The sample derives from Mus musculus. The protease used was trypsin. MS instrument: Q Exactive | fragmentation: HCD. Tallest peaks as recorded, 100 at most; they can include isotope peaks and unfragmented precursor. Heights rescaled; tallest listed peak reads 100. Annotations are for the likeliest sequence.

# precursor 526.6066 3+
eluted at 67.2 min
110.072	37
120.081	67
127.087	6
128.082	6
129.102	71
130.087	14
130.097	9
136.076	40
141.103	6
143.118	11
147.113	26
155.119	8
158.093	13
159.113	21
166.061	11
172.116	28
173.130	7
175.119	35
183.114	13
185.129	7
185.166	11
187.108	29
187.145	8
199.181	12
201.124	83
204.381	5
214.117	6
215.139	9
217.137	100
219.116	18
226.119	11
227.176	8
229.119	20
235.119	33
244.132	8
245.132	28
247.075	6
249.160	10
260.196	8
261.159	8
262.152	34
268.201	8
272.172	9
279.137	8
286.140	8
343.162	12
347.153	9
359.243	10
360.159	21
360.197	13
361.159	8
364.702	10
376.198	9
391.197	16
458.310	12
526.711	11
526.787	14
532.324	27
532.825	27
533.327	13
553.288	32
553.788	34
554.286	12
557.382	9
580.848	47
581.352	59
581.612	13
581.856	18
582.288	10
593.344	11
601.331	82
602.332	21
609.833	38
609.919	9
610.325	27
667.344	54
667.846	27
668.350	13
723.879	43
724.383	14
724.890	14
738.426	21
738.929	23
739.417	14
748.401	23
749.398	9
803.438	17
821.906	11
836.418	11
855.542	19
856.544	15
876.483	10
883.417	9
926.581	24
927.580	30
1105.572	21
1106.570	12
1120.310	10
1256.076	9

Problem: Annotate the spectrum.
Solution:
* 175.12 = y1
* 262.15 = y2
* 391.20 = y3
* 601.33 = y5
* 748.40 = y6
* 876.48 = y7
* 1105.57 = y10
* 553.29 = y10²⁺
* 609.83 = y11²⁺
* 667.34 = y12²⁺
* 723.88 = y13²⁺
* 245.13 = b2
* 360.16 = b3
* 158.09 = y1-NH3
* 244.13 = y4-NH3²⁺
* 217.14 = a2
* 286.14 = internal-DIG
* 343.16 = internal-DIGG
* 120.08 = imm(F)
* 361.16 = b3+i
* 553.79 = y10²⁺+i
* 554.29 = y10²⁺+2i
* 602.33 = y5+i
* 667.85 = y12²⁺+i
* 668.35 = y12²⁺+2i
* 724.38 = y13²⁺+i
* 724.89 = y13²⁺+2i
* 749.40 = y6+i
* 1106.57 = y10+i

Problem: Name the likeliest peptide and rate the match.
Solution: MLDIGGDKFPLESR
Conf.: almost certain, 99%

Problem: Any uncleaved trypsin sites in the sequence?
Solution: 1 altogether: after K8.

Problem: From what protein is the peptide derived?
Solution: Electroneutral sodium bicarbonate exchanger 1 (Slc4a8, Q8JZR6), residues 1028 to 1041.

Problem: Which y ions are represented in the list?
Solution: y1, y2, y3, y5, y6, y7, y10, y11, y12 and y13.